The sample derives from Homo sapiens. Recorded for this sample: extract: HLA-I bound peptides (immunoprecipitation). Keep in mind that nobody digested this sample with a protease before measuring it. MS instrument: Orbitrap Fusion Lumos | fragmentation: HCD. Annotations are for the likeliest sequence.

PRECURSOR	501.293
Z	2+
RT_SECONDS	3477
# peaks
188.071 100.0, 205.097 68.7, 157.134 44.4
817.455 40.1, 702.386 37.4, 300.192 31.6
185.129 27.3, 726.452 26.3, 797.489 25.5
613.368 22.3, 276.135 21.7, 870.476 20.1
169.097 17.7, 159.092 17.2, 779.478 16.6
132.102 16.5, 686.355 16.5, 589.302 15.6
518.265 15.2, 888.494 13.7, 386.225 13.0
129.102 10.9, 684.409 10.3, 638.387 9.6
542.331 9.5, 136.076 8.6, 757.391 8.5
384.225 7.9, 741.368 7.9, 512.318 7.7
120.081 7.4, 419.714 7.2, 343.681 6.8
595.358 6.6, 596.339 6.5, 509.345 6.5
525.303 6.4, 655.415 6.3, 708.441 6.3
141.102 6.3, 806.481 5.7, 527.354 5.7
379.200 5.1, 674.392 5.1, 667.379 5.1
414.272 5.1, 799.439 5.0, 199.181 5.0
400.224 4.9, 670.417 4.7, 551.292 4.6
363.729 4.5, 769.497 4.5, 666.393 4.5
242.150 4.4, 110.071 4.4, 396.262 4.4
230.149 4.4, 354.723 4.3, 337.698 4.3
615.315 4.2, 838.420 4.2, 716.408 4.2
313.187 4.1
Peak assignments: 205.097 [y1 +W] | 276.135 [y2 +A] | 716.408 [y6] | 817.455 [y7 +T] | 888.494 [y8 +A] | 185.129 [b2 +LA] | 414.272 [b4 +TK] | 527.354 [b5 +I] | 655.415 [b6 +Q] | 726.452 [b7 +A] | 363.729 [b7^2+] | 797.489 [b8 +A] | 799.439 [y7-H2O] | 400.224 [y7-H2O^2+] | 870.476 [y8-H2O] | 396.262 [b4-H2O] | 509.345 [b5-H2O] | 638.387 [b6-NH3] | 708.441 [b7-H2O] | 354.723 [b7-H2O^2+] | 779.478 [b8-H2O] | 157.134 [a2] | 769.497 [a8] | 230.149 [int. TK] | 242.150 [int. IQ] | 313.187 [int. IQA] | 384.225 [int. IQAA] | 159.092 [imm W]
Sequence: LATKIQAAW
Confidence: 99%
Modifications: none
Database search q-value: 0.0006
From protein: Unconventional myosin-Ic (MYO1C, O00159)
Residues: 737-745
Residues whose order the peaks leave open: none